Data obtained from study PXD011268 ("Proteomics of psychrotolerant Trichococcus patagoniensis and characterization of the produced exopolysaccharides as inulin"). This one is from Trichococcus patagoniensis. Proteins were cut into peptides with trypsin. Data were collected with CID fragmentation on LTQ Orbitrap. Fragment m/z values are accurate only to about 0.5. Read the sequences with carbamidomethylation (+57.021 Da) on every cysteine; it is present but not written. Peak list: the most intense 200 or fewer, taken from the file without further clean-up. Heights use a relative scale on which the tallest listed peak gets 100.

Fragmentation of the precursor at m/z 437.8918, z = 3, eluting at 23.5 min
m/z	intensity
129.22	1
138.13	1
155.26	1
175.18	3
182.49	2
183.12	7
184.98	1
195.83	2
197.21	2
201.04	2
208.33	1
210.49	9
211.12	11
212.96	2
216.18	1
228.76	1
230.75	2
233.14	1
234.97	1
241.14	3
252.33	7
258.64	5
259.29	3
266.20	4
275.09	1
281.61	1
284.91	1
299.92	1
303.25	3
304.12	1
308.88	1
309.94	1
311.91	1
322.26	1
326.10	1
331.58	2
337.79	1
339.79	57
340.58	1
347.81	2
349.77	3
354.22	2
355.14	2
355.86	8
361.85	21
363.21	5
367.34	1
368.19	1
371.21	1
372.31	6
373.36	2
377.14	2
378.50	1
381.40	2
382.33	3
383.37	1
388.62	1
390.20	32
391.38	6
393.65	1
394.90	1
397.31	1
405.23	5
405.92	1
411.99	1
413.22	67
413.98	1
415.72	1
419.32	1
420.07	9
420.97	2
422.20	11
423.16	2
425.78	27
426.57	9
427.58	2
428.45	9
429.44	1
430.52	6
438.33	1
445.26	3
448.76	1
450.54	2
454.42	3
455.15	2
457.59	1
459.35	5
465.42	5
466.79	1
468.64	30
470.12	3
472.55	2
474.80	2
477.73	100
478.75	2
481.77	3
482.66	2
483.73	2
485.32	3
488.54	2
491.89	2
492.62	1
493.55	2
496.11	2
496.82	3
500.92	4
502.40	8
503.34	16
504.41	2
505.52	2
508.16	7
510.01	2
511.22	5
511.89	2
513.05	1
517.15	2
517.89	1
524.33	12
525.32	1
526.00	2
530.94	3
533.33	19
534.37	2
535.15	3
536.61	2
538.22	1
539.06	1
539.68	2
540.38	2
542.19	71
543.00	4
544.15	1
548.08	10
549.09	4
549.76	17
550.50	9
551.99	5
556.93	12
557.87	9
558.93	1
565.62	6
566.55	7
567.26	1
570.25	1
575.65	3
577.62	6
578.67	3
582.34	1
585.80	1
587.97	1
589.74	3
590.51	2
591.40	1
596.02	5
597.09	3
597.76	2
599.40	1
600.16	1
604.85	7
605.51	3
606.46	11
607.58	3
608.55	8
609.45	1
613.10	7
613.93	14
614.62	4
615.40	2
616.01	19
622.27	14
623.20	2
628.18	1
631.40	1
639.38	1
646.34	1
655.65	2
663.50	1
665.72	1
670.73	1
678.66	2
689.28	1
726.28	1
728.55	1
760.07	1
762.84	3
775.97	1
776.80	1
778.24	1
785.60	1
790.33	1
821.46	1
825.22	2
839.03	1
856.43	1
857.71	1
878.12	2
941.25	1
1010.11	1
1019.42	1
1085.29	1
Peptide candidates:
#1 EVEEFFAKGQK - good, 95%
PTMs: none; Elemental formula: C60H90N14O19; Precursor error: +2.2 ppm; Explained intensity: 33%; Bond coverage: 5 of 10; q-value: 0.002; Source protein: Adenylosuccinate lyase (C8U37_11340, A0A2T5IIG7); Location: 250-260; Organism: Trichococcus patagoniensis; Residues whose order the peaks leave open: E1-V2, A7-K11
Explained peaks: 266.20 (y5(2+)), 339.79 (y6(2+)), 413.22 (y7(2+)), 477.73 (y8(2+)), 542.19 (y9(2+)), 533.33 (y9-H2O(2+)), 211.12 (b2-H2O)